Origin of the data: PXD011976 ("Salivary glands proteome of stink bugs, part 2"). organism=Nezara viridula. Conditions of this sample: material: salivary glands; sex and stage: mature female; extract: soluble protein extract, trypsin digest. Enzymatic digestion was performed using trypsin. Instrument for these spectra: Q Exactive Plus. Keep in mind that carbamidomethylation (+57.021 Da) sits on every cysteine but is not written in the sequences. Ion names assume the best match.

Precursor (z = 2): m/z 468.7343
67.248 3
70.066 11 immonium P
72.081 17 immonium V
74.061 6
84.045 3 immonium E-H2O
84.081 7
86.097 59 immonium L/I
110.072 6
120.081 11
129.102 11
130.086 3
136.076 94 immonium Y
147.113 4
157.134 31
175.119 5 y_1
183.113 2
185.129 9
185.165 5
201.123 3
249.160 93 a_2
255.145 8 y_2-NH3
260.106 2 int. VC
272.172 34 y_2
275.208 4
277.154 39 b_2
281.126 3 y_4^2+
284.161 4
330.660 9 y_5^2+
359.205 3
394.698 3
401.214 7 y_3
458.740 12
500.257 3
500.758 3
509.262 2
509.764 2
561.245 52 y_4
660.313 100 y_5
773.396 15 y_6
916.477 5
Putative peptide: YLVCEPR - 0.99
Modifications: only the fixed ones
Calculated mass: 935.4535 Da
Bond coverage: 6 of 6
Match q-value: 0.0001
Protein: Mitochondrial cytochrome c oxidase subunit VIc/VIIs domain-containing protein (NEZAVI_LOCUS3465, A0A9P0EF77)
Organism: Nezara viridula
Neutral mass: 935.454 Da